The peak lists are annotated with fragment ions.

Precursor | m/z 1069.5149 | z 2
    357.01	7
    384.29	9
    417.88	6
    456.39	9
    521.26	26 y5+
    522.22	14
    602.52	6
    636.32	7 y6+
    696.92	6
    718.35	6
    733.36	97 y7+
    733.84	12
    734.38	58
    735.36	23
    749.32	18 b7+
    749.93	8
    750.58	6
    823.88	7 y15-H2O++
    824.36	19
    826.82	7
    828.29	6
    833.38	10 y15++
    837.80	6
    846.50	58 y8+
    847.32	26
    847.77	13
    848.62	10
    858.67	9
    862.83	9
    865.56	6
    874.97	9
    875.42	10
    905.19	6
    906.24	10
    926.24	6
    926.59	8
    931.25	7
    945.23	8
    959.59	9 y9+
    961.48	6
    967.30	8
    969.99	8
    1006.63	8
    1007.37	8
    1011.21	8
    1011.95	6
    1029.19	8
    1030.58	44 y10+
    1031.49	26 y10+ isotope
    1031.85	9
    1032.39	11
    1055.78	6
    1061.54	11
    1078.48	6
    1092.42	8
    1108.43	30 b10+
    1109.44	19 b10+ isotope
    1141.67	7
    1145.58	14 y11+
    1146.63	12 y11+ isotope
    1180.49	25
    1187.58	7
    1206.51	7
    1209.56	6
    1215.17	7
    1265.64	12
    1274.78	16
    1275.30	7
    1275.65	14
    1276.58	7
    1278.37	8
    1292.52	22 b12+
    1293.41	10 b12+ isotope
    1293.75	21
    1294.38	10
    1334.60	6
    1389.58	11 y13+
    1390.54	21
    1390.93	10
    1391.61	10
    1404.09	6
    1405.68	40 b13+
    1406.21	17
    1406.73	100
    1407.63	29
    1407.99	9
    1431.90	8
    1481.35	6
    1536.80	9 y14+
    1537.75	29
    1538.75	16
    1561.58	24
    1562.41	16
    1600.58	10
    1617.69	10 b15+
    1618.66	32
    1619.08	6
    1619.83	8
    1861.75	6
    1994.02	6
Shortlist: {"SLESGKFDEDAILPDGSVMK": "very strong, 99%"}
Formula: C92H148N22O34S
Precursor mass error: -4.5 ppm
Backbone bonds with an ion: 10 of 19
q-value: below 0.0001
Species: Prymnesium parvum
Observed mass: 2137.015 Da
Residues whose order the peaks leave open: S1-G5, D8-E9, G16-K20

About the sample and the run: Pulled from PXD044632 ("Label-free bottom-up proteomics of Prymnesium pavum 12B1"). Sample: Prymnesium parvum. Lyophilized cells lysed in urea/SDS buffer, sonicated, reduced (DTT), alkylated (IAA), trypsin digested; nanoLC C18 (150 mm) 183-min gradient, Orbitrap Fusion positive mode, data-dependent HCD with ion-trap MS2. Recorded for this sample: strain: 12B1; material: lyophilized cell pellet; extract: tryptic peptides (urea/SDS lysate). The protease here was trypsin. Note that the data were acquired on Orbitrap Fusion with CID fragmentation. Fragment m/z values are accurate only to about 0.5.